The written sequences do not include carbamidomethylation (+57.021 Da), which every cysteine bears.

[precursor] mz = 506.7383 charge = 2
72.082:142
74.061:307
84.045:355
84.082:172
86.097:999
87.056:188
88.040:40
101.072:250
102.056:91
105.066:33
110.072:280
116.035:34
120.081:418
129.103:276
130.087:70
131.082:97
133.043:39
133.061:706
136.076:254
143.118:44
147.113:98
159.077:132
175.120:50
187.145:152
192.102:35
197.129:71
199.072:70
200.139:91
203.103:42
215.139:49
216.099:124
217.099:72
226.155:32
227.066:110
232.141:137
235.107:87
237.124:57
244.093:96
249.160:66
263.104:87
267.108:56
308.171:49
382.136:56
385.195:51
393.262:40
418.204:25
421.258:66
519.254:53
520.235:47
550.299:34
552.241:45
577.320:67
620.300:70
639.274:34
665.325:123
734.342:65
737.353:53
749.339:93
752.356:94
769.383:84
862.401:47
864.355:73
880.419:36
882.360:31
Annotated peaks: 133.061 [y1] | 421.258 [b4] | 550.299 [b5] | 665.325 [b6] | 752.356 [b7] | 880.419 [b8] | 116.035 [y1-17] | 244.093 [y2-17] | 882.360 [y8-17] | 734.342 [b7-18] | 862.401 [b8-18] | 143.118 [a2] | 393.262 [a4] | 308.171 [int. GIH] | 382.136 [int. HED] | 84.045 [imm E-18] | 86.097 [imm L/I] | 87.056 [imm N] | 88.040 [imm D] | 101.072 [imm Q] | 102.056 [imm E] | 110.072 [imm H]
Best candidate: LGIHEDSQN [0.98]
Mods: none | Monoisotopic mass: 1011.4621 Da | Bonds covered: 5 of 8 | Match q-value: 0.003 | Protein: Heat shock protein HSP 90-alpha (Hsp90aa1, P07901) | Protein positions: 448-456 | Species: Mus musculus | Residues the ladder does not order: L1-H4

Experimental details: This sample is of Mus musculus origin. Sample details: strain: NOD; material: pancreatic islets. Enzyme used for proteolysis: trypsin. Instrument used: timsTOF. Fragments with a clear isotope pattern were recalculated as singly charged ions.